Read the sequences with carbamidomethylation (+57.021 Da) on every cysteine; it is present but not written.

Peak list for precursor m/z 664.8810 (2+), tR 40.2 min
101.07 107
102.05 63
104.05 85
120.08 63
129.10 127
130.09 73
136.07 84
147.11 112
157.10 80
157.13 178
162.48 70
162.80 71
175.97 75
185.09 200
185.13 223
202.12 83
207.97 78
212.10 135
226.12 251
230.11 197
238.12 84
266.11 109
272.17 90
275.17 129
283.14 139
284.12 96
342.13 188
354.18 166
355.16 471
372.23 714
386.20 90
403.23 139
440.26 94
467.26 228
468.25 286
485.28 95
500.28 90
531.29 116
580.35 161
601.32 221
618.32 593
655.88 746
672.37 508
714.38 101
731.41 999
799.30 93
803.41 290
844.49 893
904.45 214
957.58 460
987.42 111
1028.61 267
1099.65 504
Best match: TGLGRLETEPKK 90%
Precursor mass error: +1.1 ppm; Matched intensity: 26%; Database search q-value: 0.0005; Residues whose order the peaks leave open: T1-L3, G4-R5, E7-K11
Peak annotations:
| m/z | ion |
|---|---|
| 130.09 | y1-17 |
| 147.11 | y1 |
| 272.17 | b3 |
| 485.28 | b5 |
| 655.88 | precursor-18(2+) |
| 714.38 | y6-17 |
| 731.41 | y6 |
| 844.49 | y7 |

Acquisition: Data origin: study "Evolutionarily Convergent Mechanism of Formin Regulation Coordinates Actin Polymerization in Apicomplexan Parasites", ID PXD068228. Source organism: Toxoplasma gondii ME49. Recorded for this sample: strain: ME49; extract: in-gel tryptic digest. The sample was digested using trypsin. What were the spectra measured on? Orbitrap Eclipse.